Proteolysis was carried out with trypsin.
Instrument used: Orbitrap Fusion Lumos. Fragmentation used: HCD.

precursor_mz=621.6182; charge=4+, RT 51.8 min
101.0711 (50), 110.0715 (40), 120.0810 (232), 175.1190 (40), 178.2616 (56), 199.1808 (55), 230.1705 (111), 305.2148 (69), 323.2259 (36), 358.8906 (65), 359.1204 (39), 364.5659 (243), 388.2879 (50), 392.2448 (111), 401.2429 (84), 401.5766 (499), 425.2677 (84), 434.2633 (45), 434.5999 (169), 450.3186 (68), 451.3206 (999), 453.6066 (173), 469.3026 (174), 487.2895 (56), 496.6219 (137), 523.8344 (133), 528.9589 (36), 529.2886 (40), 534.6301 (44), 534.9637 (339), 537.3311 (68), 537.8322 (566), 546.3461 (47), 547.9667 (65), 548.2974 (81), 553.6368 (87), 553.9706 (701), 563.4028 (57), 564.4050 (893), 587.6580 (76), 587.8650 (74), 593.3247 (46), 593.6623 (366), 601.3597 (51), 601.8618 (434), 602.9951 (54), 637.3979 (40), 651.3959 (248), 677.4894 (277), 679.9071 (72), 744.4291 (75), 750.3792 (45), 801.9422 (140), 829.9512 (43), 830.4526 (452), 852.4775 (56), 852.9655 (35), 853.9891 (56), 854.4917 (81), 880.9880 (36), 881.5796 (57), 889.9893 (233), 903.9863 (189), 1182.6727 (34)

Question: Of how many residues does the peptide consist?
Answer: 14 amino acid residues.

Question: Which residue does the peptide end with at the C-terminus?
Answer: Lysine, i.e. K.

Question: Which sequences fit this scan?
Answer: [+304.2071]-K[+304.2071]AEHQVGEDGFLLK[+304.2071]
How sure: high

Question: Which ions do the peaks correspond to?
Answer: 101.07 Imm-Q, 110.07 Imm-H, 120.08 Imm-F, 305.21 whole tag, 358.89 b(4)^3+, 359.12 internal-GEDG, 401.58 b(5)^3+, 434.60 b(6)^3+, 451.32 y(1), 453.61 b(7)^3+, 469.30 b(3)^2+, 496.62 b(8)^3+, 534.96 b(9)^3+, 537.83 b(4)^2+, 553.97 b(10)^3+, 564.41 y(2), 601.86 b(5)^2+, 603.00 b(11)^3+, 651.40 b(6)^2+, 677.49 y(3), 679.91 b(7)^2+, 744.43 b(8)^2+, 801.94 b(9)^2+, 830.45 b(10)^2+, 881.58 y(5), 903.99 b(11)^2+, 1182.67 y(8)

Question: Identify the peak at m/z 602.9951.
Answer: m/z 602.9951 is assigned as b(11)^3+, that is, the first 11 residues (KAEHQVGEDGF), charge 3+.